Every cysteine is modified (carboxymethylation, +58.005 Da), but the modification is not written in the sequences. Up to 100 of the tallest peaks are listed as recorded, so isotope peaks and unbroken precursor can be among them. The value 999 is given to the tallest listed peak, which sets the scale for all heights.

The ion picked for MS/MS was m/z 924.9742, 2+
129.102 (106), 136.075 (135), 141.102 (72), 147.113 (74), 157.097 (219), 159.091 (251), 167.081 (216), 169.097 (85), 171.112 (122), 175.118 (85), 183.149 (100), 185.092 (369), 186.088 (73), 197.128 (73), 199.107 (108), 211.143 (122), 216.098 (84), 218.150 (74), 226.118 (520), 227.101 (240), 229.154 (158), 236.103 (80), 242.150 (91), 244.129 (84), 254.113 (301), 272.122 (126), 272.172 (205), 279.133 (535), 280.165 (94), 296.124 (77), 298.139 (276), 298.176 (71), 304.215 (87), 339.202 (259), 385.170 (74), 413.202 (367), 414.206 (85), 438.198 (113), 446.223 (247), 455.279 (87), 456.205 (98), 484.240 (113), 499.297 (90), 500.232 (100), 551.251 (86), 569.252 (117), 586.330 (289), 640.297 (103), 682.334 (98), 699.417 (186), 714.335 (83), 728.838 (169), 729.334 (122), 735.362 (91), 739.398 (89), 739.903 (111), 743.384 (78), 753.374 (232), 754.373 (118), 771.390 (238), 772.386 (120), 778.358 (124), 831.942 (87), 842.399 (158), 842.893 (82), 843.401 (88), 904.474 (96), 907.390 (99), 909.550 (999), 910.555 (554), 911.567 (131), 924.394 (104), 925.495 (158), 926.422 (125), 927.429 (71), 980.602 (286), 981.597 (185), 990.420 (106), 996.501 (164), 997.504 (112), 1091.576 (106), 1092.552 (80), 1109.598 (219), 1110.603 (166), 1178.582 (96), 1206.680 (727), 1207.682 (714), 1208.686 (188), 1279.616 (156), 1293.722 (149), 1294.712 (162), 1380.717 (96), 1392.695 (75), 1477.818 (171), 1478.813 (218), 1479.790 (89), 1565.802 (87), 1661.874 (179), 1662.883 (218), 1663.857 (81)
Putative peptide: VAASQLTCLGCLELIAK
Estimated confidence: probable, 90%
PTMs: only the fixed ones
Molecular formula: C79H137N19O27S2
Calculated monoisotopic mass: 1847.9373 Da
Precursor error: -1.9 ppm
Share of listed intensity explained: 5%
Backbone bonds with an ion: 8 of 16
Residues the ladder does not order: V1-A2, S4-Q5, C8-L9, G10-I15
Peak annotations:
mz,ion
129.10,y1-H2O
147.11,y1
171.11,b2
218.15,y2
242.15,b3
904.47,y8
1178.58,y10
1279.62,y11
1392.70,y12

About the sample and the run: Species listed for the study: Callithrix jacchus and Mus musculus. Experimental condition: health: normal; time: adult; extract: postsynaptic density fraction. Peptides were produced with trypsin as the protease. Fragment spectra were generated by HCD and measured on Q Exactive HF-X.